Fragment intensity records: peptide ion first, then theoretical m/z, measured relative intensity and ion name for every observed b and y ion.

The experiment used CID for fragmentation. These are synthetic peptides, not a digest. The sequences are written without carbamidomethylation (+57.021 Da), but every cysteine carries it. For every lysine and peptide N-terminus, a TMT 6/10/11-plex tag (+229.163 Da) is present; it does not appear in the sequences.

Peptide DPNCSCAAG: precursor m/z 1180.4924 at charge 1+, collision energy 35
345.197[0.10] = b1
442.250[0.03] = b2
556.293[0.11] = b3
625.207[0.08] = y6
716.323[0.18] = b4
803.356[0.16] = b5
836.303[0.58] = y8
963.386[0.46] = b6
1034.423[0.85] = b7
1105.460[1.00] = b8

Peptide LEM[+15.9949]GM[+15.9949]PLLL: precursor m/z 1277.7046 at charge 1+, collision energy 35
455.323[0.02] = y4
472.297[0.09] = b2
619.332[0.08] = b3
676.354[0.10] = b4
806.415[0.02] = y7
823.389[0.45] = b5
920.442[0.02] = b6
935.458[0.02] = y8
1033.526[0.31] = b7
1146.610[1.00] = b8

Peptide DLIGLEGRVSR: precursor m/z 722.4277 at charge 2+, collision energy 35
345.197[0.36] = b1
361.219[0.02] = y3
437.249[0.01] = y8 2+
458.281[0.10] = b2
493.791[0.01] = y9 2+
517.320[0.01] = y4
542.322[0.06] = b8 2+
550.333[1.00] = y10 2+
571.365[0.10] = b3
574.342[0.18] = y5
591.856[0.04] = b9 2+
628.387[0.06] = b4
635.372[0.18] = b10 2+
703.385[0.05] = y6
741.471[0.06] = b5
816.469[0.01] = y7
870.513[0.22] = b6
873.490[0.06] = y8
927.535[0.01] = b7
986.574[0.04] = y9
1083.636[0.02] = b8
1099.658[0.26] = y10
1182.704[0.01] = b9
1269.736[0.12] = b10

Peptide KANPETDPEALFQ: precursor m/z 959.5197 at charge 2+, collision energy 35
294.145[0.01] = y2
407.229[0.01] = y3
478.266[0.01] = y4
550.329[0.02] = b6 2+
587.428[0.04] = b1
607.843[0.85] = b7 2+
656.369[0.01] = b8 2+
658.465[0.02] = b2
704.361[0.27] = y6
720.890[0.24] = b9 2+
756.409[0.71] = b10 2+
772.508[0.16] = b3
812.951[1.00] = b11 2+
819.388[0.01] = y7
886.485[0.64] = b12 2+
920.436[0.01] = y8
998.604[0.07] = b5
1099.651[0.05] = b6
1146.531[0.05] = y10
1214.678[0.74] = b7
1260.574[0.01] = y11
1440.773[0.03] = b9
1511.811[0.04] = b10
1624.895[0.04] = b11

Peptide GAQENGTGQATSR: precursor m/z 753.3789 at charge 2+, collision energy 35
262.151[0.04] = y2
287.192[0.18] = b1
358.229[0.22] = b2
363.199[0.13] = y3
434.236[0.19] = y4
446.218[0.03] = y9 2+
486.287[0.39] = b3
562.294[0.05] = y5
615.330[0.79] = b4
619.316[0.15] = y6
720.363[0.47] = y7
729.373[0.71] = b5
777.385[0.60] = y8
786.394[0.22] = b6
887.442[0.34] = b7
891.428[1.00] = y9
944.464[0.18] = b8
1020.470[0.45] = y10
1072.522[0.46] = b9
1143.559[0.44] = b10
1148.529[0.38] = y11
1219.566[0.13] = y12
1244.607[0.13] = b11
1331.639[0.41] = b12